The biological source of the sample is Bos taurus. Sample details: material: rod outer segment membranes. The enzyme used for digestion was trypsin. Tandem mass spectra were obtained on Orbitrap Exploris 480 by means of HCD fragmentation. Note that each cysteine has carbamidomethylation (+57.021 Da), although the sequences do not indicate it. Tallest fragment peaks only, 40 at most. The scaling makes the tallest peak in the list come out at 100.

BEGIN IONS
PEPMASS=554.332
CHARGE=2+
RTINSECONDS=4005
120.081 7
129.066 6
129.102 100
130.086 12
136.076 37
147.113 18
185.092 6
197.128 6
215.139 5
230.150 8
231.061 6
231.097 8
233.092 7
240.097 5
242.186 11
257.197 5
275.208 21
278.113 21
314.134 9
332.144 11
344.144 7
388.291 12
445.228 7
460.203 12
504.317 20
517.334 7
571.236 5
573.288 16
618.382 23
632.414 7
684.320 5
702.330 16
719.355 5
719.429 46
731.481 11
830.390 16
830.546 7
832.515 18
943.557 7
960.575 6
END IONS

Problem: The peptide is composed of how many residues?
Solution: 9 residues in total.

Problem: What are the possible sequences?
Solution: YNVVKPFLK (confidence 99%)

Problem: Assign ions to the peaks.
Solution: 129.102 -> y1-H2O | 136.076 -> Y immonium | 278.113 -> b2 | 504.317 -> y4 | 147.113 -> y1 | 130.086 -> y1-NH3 | 242.186 -> y2-H2O | 731.481 -> y6 | 830.546 -> y7 | 120.081 -> F immonium | 632.414 -> y5

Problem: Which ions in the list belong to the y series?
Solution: y1, y4, y5, y6 and y7.

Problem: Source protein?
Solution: Retinaldehyde-binding protein 1 (RLBP1, P10123), residues 251 to 259.

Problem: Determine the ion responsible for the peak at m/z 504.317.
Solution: m/z 504.317, ion y4, the last 4 residues (PFLK), charge 1+.

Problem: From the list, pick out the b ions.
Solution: b2.